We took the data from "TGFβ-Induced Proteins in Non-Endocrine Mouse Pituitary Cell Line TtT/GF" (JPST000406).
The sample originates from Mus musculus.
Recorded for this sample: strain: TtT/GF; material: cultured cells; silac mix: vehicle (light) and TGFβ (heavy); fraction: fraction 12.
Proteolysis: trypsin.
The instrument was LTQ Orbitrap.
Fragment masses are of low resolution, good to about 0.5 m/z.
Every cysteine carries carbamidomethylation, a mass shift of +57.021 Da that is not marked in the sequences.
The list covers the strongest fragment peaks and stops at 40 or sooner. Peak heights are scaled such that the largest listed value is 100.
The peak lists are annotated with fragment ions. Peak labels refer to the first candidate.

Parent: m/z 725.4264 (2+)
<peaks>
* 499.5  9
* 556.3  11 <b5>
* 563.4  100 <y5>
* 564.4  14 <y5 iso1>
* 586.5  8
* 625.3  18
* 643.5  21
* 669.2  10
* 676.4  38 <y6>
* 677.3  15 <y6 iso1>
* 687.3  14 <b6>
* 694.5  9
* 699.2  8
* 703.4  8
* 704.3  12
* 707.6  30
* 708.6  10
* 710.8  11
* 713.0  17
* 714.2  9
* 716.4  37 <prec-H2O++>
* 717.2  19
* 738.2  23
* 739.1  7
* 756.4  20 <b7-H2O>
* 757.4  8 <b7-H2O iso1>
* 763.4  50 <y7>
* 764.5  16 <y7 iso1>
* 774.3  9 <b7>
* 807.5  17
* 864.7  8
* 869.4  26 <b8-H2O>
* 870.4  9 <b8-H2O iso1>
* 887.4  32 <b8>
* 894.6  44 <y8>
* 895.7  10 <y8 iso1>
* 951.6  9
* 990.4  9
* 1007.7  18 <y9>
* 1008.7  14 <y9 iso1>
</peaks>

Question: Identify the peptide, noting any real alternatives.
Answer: IESILMSLPLTAR(+6) [0.99]

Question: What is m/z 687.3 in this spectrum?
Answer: The peak at m/z 687.3 is b6: the first 6 residues (IESILM), charge 1+.

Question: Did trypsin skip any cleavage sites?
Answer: Missed sites: 0.